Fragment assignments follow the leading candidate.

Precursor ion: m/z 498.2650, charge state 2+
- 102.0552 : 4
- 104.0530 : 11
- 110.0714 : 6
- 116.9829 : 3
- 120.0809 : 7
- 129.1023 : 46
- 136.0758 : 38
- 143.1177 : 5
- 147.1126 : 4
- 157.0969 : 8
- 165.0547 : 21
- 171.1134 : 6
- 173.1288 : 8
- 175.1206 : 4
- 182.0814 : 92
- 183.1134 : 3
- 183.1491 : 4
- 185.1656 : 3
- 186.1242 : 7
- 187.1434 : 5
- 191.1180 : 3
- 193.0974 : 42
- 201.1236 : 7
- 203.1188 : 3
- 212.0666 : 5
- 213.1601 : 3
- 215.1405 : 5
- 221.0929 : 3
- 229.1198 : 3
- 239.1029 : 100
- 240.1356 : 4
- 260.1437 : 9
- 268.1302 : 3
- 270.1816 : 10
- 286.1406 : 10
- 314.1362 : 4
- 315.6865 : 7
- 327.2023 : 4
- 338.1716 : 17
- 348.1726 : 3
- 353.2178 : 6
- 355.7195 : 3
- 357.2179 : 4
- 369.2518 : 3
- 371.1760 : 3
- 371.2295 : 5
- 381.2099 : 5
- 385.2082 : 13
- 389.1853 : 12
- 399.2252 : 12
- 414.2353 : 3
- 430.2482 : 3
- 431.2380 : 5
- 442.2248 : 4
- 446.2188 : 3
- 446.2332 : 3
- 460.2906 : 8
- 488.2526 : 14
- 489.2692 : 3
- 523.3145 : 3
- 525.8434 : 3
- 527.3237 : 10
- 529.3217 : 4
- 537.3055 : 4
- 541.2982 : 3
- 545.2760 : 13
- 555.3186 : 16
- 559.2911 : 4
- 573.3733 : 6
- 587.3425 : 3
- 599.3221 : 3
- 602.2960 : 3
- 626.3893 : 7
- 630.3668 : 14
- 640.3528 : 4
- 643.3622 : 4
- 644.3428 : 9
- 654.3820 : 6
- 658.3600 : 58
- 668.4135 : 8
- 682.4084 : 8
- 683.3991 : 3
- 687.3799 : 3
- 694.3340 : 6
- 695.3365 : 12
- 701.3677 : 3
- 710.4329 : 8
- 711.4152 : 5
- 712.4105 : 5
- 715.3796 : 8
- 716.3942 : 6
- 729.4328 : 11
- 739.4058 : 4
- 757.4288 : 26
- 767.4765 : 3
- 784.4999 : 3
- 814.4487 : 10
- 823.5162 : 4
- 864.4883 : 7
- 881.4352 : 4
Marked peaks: 182.0814 [y1]; 239.1029 [y2]; 338.1716 [y3]; 864.4883 [y8]; 260.1437 [b2]; 389.1853 [b3]; 488.2526 [b4]; 545.2760 [b5]; 658.3600 [b6]; 757.4288 [b7]; 814.4487 [b8]; 221.0929 [y2-H2O]; 371.1760 [b3-H2O]; 640.3528 [b6-H2O]; 630.3668 [a6]; 729.4328 [a7]; 129.1023 [int. VG-CO]; 143.1177 [int. GI-CO]; 157.0969 [int. VG]; 171.1134 [int. GI]; 185.1656 [int. IV-CO]; 201.1236 [int. EV-CO]; 213.1601 [int. IV]; 229.1198 [int. EV]; 268.1302 [int. EVG-H2O]; 270.1816 [int. VGI]; 286.1406 [int. EVG]; 327.2023 [int. GIVG]; 369.2518 [int. VGIV]; 399.2252 [int. EVGI]; 414.2353 [int. KEVG]; 102.0552 [imm(E)]; 104.0530 [imm(M)]; 136.0758 [imm(Y)]
Potential peptides:
1. MKEVGIVGY [high]
Modified residues: none; Calculated monoisotopic mass: 994.5158 Da; Protein: Hydroxymethylglutaryl-CoA synthase (MMP1211, Q6LXY3); Precursor neutral mass: 994.515 Da

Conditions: Organisms in this study: Nitratidesulfovibrio vulgaris str. Hildenborough and Methanococcus maripaludis S2. Sample details: treatment: monoculture; material: whole cells; medium: CCMA medium, anaerobic, 37 °C; time: stationary phase. The digestion used trypsin. The mass spectrometer used was Orbitrap Exploris 480, with HCD as the fragmentation method.